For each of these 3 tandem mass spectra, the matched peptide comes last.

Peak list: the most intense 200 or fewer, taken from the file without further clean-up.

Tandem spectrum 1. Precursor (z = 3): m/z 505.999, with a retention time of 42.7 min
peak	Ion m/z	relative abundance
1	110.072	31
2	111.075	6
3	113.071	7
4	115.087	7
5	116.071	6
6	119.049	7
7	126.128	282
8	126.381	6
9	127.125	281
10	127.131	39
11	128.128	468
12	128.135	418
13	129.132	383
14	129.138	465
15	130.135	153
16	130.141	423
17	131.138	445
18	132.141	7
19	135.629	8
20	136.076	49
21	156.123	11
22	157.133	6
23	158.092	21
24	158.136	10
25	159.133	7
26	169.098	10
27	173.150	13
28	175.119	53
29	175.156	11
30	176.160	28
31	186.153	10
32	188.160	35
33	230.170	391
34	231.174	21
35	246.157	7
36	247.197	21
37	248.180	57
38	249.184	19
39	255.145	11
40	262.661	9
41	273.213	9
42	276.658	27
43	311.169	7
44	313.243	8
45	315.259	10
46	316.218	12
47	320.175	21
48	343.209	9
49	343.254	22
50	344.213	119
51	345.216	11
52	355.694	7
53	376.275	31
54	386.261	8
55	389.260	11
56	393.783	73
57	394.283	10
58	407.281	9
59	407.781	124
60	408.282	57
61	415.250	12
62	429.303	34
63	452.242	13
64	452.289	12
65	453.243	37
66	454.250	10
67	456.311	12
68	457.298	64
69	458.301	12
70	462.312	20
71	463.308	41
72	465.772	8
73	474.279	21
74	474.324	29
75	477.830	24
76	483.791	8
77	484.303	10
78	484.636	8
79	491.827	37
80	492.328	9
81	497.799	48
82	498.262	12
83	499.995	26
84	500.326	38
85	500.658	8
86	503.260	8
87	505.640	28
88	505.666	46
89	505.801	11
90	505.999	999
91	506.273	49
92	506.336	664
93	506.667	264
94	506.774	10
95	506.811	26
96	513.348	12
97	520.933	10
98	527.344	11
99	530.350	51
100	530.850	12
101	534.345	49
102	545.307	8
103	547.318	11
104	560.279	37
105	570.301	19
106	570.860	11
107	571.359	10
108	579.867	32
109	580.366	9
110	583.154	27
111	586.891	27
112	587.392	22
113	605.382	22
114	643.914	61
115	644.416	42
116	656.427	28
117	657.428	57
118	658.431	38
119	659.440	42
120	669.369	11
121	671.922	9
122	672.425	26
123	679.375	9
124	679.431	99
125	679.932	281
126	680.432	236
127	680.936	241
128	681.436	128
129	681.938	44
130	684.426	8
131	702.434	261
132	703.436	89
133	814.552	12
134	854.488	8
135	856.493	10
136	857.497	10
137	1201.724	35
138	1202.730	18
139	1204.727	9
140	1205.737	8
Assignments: y1 (376.275) | y2 (463.308) | y3 (534.345) | y4 (605.382) | y5 (702.434) | y6++ (530.350) | y7++ (586.891) | b1 (344.213) | b2 (457.298) | b3 (814.552) | b3++ (407.781) | b4++ (456.311) | b5++ (491.827) | b6++ (527.344) | b7++ (570.860) | y5-H2O (684.426) | y5-NH3++ (343.209) | a1 (316.218) | a2 (429.303) | prec-H2O+++ (499.995) | prec-NH3+++ (500.326) | prec+++ (505.999) | cleaved tag (230.170) | tag reporter (126.128) | tag reporter (127.125) | tag reporter (127.131) | tag reporter (128.128) | tag reporter (128.135) | tag reporter (129.132) | tag reporter (129.138) | tag reporter (130.135) | tag reporter (130.141) | tag reporter (131.138) | tag reporter 13C (132.141) | cleaved tag 13C (231.174) | b1 13C (345.216) | b3++ 13C (408.282) | b2 13C (458.301) | b5++ 13C (492.328) | prec-NH3+++ 13C (500.658) | prec+++ 13C (506.336) | prec+++ 13C2 (506.667) | y6++ 13C (530.850) | b7++ 13C (571.359) | y7++ 13C (587.392) | y5 13C (703.436)
Peptide candidates: {"(tmt)-NLK(tmt)PAASK(tmt)": "99%"}
Formula: C60[13C]12H125N14[15N]3O17
Matched intensity: 72%
Protein match: PDZ and LIM domain protein 4 (Pdlim4, P70271)
Protein positions: 234-241
Neutral mass: 1514.975 Da

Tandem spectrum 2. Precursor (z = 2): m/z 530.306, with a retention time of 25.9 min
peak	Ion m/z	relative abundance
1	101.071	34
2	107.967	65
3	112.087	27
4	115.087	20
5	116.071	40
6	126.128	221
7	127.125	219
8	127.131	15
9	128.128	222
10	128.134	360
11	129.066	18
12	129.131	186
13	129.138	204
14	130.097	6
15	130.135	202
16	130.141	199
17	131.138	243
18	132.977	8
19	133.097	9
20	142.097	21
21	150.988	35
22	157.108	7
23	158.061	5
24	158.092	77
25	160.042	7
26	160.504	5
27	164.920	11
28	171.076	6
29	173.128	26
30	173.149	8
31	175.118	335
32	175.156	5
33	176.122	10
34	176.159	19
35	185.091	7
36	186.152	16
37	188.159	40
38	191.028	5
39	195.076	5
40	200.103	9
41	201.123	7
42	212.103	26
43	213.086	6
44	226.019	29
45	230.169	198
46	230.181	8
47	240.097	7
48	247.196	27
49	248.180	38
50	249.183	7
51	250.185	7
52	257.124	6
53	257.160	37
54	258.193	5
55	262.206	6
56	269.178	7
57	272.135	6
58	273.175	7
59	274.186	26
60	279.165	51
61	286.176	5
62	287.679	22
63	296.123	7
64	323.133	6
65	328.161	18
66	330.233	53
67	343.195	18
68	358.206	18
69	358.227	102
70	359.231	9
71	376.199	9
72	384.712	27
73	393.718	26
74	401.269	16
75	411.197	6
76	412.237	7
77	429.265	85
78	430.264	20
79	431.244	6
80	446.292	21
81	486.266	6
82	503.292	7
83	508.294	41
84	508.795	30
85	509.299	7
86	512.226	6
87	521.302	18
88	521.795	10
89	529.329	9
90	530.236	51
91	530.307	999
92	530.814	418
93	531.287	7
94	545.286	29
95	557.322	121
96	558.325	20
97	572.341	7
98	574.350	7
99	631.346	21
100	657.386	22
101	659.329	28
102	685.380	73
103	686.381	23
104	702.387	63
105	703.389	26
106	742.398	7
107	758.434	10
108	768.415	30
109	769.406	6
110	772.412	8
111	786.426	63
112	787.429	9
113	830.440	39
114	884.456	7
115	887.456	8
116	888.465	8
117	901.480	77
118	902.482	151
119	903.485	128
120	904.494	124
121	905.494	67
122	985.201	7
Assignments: y1 (175.118) | y2 (274.186) | y4 (503.292) | y5 (631.346) | y6 (702.387) | b1 (358.227) | b2 (429.265) | b3 (557.322) | b4 (685.380) | b5 (786.426) | y1-H2O (157.108) | y1-NH3 (158.092) | y2-NH3 (257.160) | y3-NH3 (358.206) | y4-NH3 (486.266) | b2-NH3 (412.237) | b5-H2O (768.415) | b5-NH3 (769.406) | a1 (330.233) | a2 (401.269) | a4 (657.386) | a5 (758.434) | prec-H2O++ (521.302) | prec-NH3++ (521.795) | prec++ (530.307) | TV-CO internal (173.128) | AQ internal (200.103) | TV internal (201.123) | QQ internal (257.124) | AQQ internal (328.161) | imm. Q (101.071) | imm. R-NH3 (112.087) | cleaved tag (230.169) | tag reporter (126.128) | tag reporter (127.125) | tag reporter (127.131) | tag reporter (128.128) | tag reporter (128.134) | tag reporter (129.131) | tag reporter (129.138) | tag reporter (130.135) | tag reporter (130.141) | tag reporter (131.138) | y1 13C (176.122) | b1 13C (359.231) | b2 13C (430.264) | b3 13C (558.325) | b4 13C (686.381) | y6 13C (703.389) | b5 13C (787.429)
Peptide candidates: {"(tmt)-QAQQTVR": "99%"}
Formula: C41[13C]4H79N14[15N]O14
Matched intensity: 70%
Protein match: Stalled ribosome sensor GCN1 (Gcn1, E9PVA8)
Protein positions: 583-589
Neutral mass: 1058.597 Da

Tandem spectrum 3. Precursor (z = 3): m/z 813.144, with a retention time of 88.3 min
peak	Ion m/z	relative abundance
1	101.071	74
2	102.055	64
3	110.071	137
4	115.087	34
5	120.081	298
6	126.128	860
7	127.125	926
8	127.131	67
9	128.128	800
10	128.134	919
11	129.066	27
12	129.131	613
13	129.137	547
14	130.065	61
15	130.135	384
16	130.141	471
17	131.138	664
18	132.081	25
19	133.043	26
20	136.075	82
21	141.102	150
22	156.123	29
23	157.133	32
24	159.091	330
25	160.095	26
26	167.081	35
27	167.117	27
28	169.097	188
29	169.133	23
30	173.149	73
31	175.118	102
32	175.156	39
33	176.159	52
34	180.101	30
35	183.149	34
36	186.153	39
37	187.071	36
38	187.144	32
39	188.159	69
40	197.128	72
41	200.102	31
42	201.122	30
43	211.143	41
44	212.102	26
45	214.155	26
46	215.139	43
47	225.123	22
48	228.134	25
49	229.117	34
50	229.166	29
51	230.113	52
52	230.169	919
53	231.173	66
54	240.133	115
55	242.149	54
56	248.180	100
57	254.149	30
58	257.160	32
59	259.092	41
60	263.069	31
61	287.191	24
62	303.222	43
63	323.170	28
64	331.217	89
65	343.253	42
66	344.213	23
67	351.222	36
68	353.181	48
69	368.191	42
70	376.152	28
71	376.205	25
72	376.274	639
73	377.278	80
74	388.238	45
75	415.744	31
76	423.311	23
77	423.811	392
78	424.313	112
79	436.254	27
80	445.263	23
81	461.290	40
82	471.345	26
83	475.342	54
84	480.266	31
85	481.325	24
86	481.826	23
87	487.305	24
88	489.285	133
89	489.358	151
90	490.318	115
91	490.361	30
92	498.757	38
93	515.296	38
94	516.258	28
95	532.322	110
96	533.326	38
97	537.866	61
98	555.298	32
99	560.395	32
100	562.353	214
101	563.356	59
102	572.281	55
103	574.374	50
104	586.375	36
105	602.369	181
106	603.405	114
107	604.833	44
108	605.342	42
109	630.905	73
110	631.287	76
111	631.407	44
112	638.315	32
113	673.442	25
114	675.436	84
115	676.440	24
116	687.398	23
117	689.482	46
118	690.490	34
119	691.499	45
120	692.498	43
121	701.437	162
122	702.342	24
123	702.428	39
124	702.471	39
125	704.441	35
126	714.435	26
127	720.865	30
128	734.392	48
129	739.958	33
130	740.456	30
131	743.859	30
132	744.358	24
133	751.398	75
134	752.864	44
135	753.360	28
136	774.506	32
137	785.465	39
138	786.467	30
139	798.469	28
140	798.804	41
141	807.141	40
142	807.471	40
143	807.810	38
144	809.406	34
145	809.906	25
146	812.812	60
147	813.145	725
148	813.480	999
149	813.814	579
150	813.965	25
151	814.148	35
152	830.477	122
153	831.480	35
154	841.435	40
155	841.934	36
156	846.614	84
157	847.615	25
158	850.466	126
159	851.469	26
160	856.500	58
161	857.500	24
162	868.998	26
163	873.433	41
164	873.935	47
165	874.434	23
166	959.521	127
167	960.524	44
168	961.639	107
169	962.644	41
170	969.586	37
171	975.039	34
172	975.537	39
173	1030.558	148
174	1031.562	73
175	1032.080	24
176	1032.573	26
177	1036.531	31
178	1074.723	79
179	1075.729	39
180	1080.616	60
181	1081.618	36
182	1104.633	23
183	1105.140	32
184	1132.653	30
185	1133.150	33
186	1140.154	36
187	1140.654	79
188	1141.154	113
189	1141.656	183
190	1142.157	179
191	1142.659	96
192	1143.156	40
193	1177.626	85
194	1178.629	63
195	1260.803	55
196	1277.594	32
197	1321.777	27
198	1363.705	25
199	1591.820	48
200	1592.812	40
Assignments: y1 (376.274) | y2 (489.358) | y3 (846.614) | y3++ (423.811) | y4 (961.639) | y4++ (481.325) | y5 (1074.723) | y5++ (537.866) | y6 (1260.803) | y6++ (630.905) | y7++ (704.441) | y8++ (739.958) | y10++ (868.998) | b1 (331.217) | b2 (388.238) | b3 (489.285) | b4 (602.369) | b5 (701.437) | b6 (830.477) | b7 (959.521) | b8 (1030.558) | b9 (1177.626) | b10 (1363.705) | b12 (1591.820) | b13++ (975.039) | y2-H2O (471.345) | a1 (303.222) | a3 (461.290) | a4 (574.374) | a5 (673.442) | prec-H2O+++ (807.141) | prec+++ (813.145) | TL-CO internal (187.144) | TL-H2O internal (197.128) | VE-CO internal (201.122) | TL internal (215.139) | VE internal (229.117) | EE internal (259.092) | IDK(tmt) internal (586.375) | imm. E (102.055) | imm. F (120.081) | imm. W (159.091) | cleaved tag (230.169) | tag reporter (126.128) | tag reporter (127.125) | tag reporter (127.131) | tag reporter (128.128) | tag reporter (128.134) | tag reporter (129.131) | tag reporter (129.137) | tag reporter (130.135) | tag reporter (130.141) | tag reporter (131.138) | imm. W 13C (160.095) | cleaved tag 13C (231.173) | y1 13C (377.278) | y3++ 13C (424.313) | y4++ 13C (481.826) | y2 13C (490.361) | y6++ 13C (631.407) | y8++ 13C (740.456) | prec-H2O+++ 13C (807.471) | prec-H2O+++ 13C2 (807.810) | prec+++ 13C (813.480) | prec+++ 13C2 (813.814) | prec+++ 13C3 (814.148) | b6 13C (831.480) | y3 13C (847.615) | b7 13C (960.524) | y4 13C (962.644) | b13++ 13C (975.537) | b8 13C (1031.562) | b8 13C2 (1032.573) | y5 13C (1075.729) | b9 13C (1178.629) | b12 13C (1592.812)
Peptide candidates: {"(tmt)-TGTLVEEAFWIDK(tmt)IK(tmt)": "99%"}
Formula: C106[13C]12H188N21[15N]3O30
Matched intensity: 70%
Protein match: Apoptotic chromatin condensation inducer in the nucleus (Acin1, Q9JIX8)
Protein positions: 1034-1048
Neutral mass: 2436.410 Da

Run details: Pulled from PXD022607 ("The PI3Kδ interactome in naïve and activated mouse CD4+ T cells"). Sample: Mus musculus. Sample details: material: CD4+ T cell blasts; extract: streptavidin affinity purification; mixed: p110δ-AviTag vs control pull-down, unstimulated vs TCR-stimulated. The proteins had been digested by trypsin. How were the spectra acquired? On Q Exactive Plus, using HCD.